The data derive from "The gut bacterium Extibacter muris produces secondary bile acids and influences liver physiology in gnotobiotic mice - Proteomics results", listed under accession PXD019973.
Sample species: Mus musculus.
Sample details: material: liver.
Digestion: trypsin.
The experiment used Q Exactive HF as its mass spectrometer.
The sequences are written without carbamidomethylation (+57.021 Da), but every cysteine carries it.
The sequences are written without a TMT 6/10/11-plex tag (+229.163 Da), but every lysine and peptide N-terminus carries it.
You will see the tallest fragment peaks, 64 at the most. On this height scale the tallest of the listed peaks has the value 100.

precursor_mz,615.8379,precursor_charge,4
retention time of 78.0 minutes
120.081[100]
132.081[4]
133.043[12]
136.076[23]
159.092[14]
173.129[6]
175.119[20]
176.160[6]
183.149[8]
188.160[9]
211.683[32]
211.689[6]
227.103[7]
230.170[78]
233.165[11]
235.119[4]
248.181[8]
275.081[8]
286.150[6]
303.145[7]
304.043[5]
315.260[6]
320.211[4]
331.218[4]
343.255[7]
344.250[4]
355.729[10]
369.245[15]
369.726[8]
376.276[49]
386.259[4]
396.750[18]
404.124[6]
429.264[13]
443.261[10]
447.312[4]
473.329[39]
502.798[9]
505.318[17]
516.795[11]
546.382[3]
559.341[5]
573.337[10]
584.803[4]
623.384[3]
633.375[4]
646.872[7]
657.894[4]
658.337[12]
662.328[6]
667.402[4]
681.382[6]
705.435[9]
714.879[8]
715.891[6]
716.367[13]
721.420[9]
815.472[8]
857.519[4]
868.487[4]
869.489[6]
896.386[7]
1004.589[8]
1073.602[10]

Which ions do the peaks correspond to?
376.276 is y1, 473.329 is y2, 396.750 is y4(2+), 584.803 is y7(2+), 658.337 is y8(2+), 714.879 is y9(2+), 369.726 is b5(2+), 443.261 is b6(2+), 516.795 is b7(2+), 573.337 is b8(2+), 646.872 is b9(2+), 721.420 is b5-17, 868.487 is b6-17, 120.081 is immonium F, 133.043 is immonium C(cam), 136.076 is immonium Y, 230.170 is cleaved tag

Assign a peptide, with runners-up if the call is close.
RPPSAFFLFCSEYRPK - 99%

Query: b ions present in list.
b5, b6, b7, b8 and b9.

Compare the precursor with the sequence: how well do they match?
+1.4 ppm, based on a calculated m/z of 615.8370.

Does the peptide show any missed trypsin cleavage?
The peptide contains none.